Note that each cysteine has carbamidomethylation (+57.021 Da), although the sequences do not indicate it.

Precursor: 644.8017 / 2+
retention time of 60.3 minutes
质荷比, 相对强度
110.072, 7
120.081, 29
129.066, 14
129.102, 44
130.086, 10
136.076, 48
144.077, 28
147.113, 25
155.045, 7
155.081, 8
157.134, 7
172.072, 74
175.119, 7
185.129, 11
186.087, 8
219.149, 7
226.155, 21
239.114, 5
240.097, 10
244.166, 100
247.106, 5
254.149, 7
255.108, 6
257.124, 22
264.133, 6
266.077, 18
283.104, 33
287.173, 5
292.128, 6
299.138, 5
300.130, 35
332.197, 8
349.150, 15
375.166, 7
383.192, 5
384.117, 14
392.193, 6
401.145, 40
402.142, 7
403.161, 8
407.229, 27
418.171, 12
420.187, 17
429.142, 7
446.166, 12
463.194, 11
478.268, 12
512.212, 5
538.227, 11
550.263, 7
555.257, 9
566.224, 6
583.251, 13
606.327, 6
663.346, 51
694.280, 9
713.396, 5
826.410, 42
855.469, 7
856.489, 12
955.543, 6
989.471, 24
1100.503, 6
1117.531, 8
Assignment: (carb)-QQYYGQAYPK
Confidence: 90%
Chemical formula: C59H81N15O18
Theoretical neutral mass: 1287.5884 Da
Matched intensity: 66%
Bonds covered: 9 of 9
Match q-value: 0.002
Neutral mass: 1287.589 Da
Annotation:
- 147.113: y1
- 244.166: y2
- 407.229: y3
- 478.268: y4
- 606.327: y5
- 663.346: y6
- 826.410: y7
- 989.471: y8
- 1117.531: y9
- 172.072: b1
- 300.130: b2
- 463.194: b3
- 129.102: y1-H2O
- 130.086: y1-NH3
- 226.155: y2-H2O
- 1100.503: y9-NH3
- 283.104: b2-NH3
- 446.166: b3-NH3
- 144.077: a1
- 186.087: int GQ
- 257.124: int GQA
- 264.133: int QY-CO
- 292.128: int QY
- 349.150: int YGQ
- 420.187: int YGQA
- 512.212: int QYYG
- 136.076: immonium Y

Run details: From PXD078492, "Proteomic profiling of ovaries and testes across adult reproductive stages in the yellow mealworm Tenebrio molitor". The sample analysed here came from Tenebrio molitor. Sample conditions: material: ovary; time: 1 days post-eclosion. Protein cleavage by trypsin. The peptide ions were fragmented by HCD; the mass spectrometer was Q Exactive HF.